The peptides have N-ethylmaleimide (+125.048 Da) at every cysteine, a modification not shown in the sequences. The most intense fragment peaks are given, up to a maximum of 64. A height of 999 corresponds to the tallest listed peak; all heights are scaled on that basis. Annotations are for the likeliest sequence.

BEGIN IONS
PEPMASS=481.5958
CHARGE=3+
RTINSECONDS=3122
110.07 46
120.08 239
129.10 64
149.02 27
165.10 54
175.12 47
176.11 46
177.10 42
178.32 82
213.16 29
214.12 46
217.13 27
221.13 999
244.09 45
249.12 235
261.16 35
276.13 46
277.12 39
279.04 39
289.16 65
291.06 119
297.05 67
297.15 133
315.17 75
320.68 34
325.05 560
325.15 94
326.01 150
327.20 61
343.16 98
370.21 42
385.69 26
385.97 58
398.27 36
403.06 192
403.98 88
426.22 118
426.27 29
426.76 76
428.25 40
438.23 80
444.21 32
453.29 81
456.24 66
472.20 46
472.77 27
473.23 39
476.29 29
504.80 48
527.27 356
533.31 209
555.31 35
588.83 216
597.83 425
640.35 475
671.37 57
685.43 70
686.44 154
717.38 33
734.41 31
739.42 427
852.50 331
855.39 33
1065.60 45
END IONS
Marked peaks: 110.07: imm H, 120.08: imm F, 175.12: y(1), 213.16: int(VL), 214.12: int(GGV), 221.13: a(2), 244.09: int(EGG), 249.12: b(2), 277.12: int(FE), 289.16: y(2), 320.68: y(5)++, 327.20: int(GGVL), 343.16: int(EGGV), 370.21: y(6)++, 426.22: y(3), 426.76: y(7)++, 476.29: y(8)++, 504.80: y(9)++, 527.27: y(4), 533.31: y(10)++, 588.83: y(11)-H2O++, 597.83: y(11)++, 640.35: y(5), 671.37: y(12)++, 739.42: y(6), 852.50: y(7), 1065.60: y(10)
Leading candidate: TFEGGVLVITHNR, 99%
PTMs: none
Theoretical neutral mass: 1441.7678 Da
Precursor mass error: -1.5 ppm
Backbone bonds with an ion: 12 of 12
Precursor neutral mass: 1441.766 Da

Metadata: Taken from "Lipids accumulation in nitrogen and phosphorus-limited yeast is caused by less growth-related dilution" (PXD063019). The study covers Yarrowia lipolytica and Rhodotorula toruloides. Conditions of this sample: strain: IFO0880; material: cells; method: label-free data-dependent acquisition, Orbitrap Fusion Lumos. The digesting enzyme was trypsin. Precursor fragmentation: HCD.